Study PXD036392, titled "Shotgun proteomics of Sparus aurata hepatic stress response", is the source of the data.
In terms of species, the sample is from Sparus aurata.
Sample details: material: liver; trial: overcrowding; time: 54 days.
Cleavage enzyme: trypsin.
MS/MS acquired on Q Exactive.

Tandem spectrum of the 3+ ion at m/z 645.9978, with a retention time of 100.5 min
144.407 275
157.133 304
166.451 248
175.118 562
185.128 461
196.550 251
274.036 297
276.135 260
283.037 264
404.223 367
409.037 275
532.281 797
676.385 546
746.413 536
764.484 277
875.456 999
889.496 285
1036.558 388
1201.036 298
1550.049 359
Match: ALTDSFQGQIETLQTQR (prob. 90%)
Calculated monoisotopic mass: 1934.9698 Da; Precursor mass error: +0.9 ppm; Intensity explained: 53%; Neutral mass: 1934.972 Da; Order taken from the database: A1-L2, T3-I10, T12-L13, T15-Q16
Fragment assignments:
144.407 275 ?
157.133 304 a2
166.451 248 ?
175.118 562 y1
185.128 461 b2
196.550 251 ?
274.036 297 ?
276.135 260 int(FQ)
283.037 264 ?
404.223 367 y3
409.037 275 ?
532.281 797 y4
676.385 546 ?
746.413 536 y6
764.484 277 ?
875.456 999 y7
889.496 285 ?
1036.558 388 ?
1201.036 298 ?
1550.049 359 ?